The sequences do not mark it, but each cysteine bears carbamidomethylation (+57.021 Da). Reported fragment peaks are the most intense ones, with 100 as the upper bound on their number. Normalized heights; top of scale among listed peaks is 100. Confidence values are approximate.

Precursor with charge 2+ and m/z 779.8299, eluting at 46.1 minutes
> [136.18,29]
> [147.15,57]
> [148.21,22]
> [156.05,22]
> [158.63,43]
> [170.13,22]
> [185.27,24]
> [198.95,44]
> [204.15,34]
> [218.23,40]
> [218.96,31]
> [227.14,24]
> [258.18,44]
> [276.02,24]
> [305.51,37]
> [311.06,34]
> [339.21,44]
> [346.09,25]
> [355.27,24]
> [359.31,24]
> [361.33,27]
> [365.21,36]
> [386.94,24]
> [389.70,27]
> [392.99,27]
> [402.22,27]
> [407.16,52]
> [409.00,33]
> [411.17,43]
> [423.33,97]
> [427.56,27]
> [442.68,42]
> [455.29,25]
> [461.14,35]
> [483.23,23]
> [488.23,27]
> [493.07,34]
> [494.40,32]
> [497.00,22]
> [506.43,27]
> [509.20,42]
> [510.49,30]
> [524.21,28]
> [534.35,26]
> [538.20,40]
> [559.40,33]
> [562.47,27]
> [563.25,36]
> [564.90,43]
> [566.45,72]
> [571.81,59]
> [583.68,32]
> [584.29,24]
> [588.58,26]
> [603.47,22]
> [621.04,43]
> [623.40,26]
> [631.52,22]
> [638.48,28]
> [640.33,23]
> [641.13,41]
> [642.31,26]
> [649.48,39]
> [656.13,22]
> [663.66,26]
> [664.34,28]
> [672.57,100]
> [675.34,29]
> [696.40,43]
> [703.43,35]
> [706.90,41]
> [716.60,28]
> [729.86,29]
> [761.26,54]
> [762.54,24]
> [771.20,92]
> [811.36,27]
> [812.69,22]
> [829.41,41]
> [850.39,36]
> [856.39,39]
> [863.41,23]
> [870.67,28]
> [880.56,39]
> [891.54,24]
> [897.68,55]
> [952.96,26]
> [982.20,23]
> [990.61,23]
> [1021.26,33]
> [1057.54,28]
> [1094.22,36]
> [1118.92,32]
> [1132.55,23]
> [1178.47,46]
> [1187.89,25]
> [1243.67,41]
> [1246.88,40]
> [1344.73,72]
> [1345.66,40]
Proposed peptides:
1. QSPNSM(ox)SDMAAFEK [almost certain]
Modified residues: oxidation on M6
Formula: C63H99N17O25S2
Error: +0.8 ppm
Explained intensity: 15%
Cleavages seen: 8 of 13
Observed mass: 1557.645 Da
Ion assignments: y1+ = 147.15 | y2+ = 276.02 | y3+ = 423.33 | y4+ = 494.40 | y12++ = 672.57 | y6+ = 696.40 | p-H2O++ = 771.20 | y7+ = 811.36 | b8+ = 863.41 | y10+ = 1132.55

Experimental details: Protein cleavage by trypsin. The technique used to fragment the peptides was HCD. MS2 resolution: low (0.5 m/z tolerance).